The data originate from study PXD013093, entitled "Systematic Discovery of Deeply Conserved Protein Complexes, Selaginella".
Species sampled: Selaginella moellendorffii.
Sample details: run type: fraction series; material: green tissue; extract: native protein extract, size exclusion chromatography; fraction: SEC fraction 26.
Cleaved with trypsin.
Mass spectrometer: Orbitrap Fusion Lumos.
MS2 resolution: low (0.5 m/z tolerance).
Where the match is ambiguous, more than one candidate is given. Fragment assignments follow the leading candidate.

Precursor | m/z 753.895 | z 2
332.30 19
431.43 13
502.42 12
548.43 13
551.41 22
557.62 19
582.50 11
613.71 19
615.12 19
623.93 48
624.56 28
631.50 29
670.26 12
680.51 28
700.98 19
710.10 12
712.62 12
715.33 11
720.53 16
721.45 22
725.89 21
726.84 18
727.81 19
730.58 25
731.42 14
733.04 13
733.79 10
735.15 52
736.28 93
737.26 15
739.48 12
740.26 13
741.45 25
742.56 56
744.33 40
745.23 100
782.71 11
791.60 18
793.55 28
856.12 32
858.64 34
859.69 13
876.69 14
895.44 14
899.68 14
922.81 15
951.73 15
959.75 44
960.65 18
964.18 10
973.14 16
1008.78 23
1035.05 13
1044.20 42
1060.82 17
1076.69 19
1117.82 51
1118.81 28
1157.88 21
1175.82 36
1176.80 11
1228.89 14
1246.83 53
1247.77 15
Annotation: 332.30 y3+ | 431.43 y4+ | 502.42 y5+ | 548.43 b5+ | 623.93 y12++ | 631.50 y6+ or b6-H2O+ | 680.51 y13++ | 720.53 a7+ | 730.58 b7-H2O+ | 731.42 b7-H2O+ isotope | 742.56 y7-NH3+ | 745.23 precursor-H2O++ | 858.64 y8+ | 859.69 y8+ isotope | 876.69 b8+ | 959.75 y9+ | 960.65 y9+ isotope | 1060.82 y10+ | 1076.69 b10+ | 1117.82 y11+ | 1118.81 y11+ isotope | 1175.82 b11+ | 1176.80 b11+ isotope | 1228.89 b12-H2O+ or y12-H2O+ | 1246.83 y12+ | 1247.77 y12+ isotope
Proposed sequence: FLEGTTVQEAVANK
Estimated probability: 0.99
Modified residues: none
Molecular formula: C66H107N17O23
Cleavages seen: 10 of 13
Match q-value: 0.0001
Measured neutral mass: 1505.775 Da